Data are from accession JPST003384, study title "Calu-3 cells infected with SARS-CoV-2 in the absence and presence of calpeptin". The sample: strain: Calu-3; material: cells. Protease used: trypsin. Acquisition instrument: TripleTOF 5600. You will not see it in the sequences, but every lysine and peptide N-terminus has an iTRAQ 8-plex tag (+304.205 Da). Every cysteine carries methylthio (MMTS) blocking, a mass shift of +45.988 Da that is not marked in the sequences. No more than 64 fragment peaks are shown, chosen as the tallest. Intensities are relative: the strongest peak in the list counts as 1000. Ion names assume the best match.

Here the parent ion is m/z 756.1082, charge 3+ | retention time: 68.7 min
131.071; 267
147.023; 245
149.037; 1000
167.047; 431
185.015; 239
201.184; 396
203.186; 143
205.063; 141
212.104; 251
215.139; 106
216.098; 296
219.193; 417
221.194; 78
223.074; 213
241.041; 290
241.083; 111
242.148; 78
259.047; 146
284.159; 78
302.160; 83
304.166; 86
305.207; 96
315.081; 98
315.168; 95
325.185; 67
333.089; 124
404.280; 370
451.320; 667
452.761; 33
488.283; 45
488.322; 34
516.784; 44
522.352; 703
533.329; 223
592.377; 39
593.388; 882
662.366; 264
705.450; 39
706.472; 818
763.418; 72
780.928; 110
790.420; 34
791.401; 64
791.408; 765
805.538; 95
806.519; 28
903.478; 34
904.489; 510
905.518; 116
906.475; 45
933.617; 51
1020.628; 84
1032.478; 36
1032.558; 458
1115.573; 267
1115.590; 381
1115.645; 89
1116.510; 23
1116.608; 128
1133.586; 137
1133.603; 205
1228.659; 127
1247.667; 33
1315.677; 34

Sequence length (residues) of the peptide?
The peptide has 15 residues.

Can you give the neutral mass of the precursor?
2265.303 Da, obtained as 3 × (m/z − 1.00728).

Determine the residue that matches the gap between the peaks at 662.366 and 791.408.
With a residue mass of 129.043, glutamate (E) matches the gap of 129.042.

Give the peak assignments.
[(451.320, "y1"), (522.352, "y2"), (593.388, "y3"), (706.472, "y4"), (805.538, "y5"), (933.617, "y6"), (1020.628, "y7"), (404.280, "b1"), (533.329, "b2"), (662.366, "b3"), (791.408, "b4"), (904.489, "b5"), (1032.558, "b6"), (1133.603, "b7"), (1115.590, "b7-18"), (1228.659, "b8-18"), (215.139, "int. TL"), (216.098, "int. SQ"), (242.148, "int. IQ"), (315.168, "int. SQV")]

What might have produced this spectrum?
VEEEIQTLSQVLAAK
Certainty: 99%

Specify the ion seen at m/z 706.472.
m/z 706.472 is labelled y4, which refers to the last 4 residues (LAAK), charge 1+.

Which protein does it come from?
Tumor protein D52 (TPD52, P55327), residues 86 to 100.

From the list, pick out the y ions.
y1, y2, y3, y4, y5, y6 and y7.